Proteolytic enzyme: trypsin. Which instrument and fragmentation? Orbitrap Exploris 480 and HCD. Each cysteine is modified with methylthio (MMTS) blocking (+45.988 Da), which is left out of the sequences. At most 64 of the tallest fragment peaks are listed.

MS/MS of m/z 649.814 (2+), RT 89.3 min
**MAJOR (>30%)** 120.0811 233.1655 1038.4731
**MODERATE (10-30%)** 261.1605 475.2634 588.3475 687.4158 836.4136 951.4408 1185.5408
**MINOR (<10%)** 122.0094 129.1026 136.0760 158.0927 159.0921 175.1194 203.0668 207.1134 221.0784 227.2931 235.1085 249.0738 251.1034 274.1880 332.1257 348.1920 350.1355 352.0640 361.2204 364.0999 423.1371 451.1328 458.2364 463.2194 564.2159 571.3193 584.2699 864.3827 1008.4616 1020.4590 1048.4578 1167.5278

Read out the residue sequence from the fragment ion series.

The precursor m/z of 649.814 at charge 2+ translates to a neutral mass of 1297.613 Da.

y series | from C-terminus | start H2O + H+ (19.018):
y1 175.1194: +156.1016 = R
y2 274.1880: +99.0686 = V
y3 361.2204: +87.0324 = S
y4 475.2634: +114.0430 = N
y5 588.3475: +113.0841 = L/I
y6 687.4158: +99.0683 = V
y7 836.4136: +148.9978 = C(+45.99)
y8 951.4408: +115.0272 = D
y9 1038.4731: +87.0323 = S
y10 1185.5408: +147.0677 = F
Final y -> MH+: 113.08 = L/I

b ions: N-terminus first, starting mass one proton (1.007):
b2 261.1605: +260.1532 = possibly F + L/I
b3 348.1920: +87.0315 = S
b4 463.2194: +115.0274 = D

Peptide match LFSDCVINSVR; calc. mass 1297.616 Da. The ladders do not distinguish L from I.

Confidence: high, 99%
Matched peaks:
175.1194 y1
274.1880 y2
361.2204 y3
475.2634 y4
588.3475 y5
687.4158 y6
836.4136 y7
951.4408 y8
1038.4731 y9
1185.5408 y10
261.1605 b2
348.1920 b3
463.2194 b4
158.0927 y1-NH3
458.2364 y4-NH3
571.3193 y5-NH3
1020.4590 y9-H2O
1167.5278 y10-H2O
584.2699 y10-H2O 2+
233.1655 a2
203.0668 SD internal
207.1134 FS-CO internal
221.0784 CV-CO internal
235.1085 FS internal
249.0738 CV internal
332.1257 FSD-H2O internal
350.1355 FSD internal
352.0640 SDC internal
364.0999 DCV internal
451.1328 SDCV internal
120.0811 imm(F)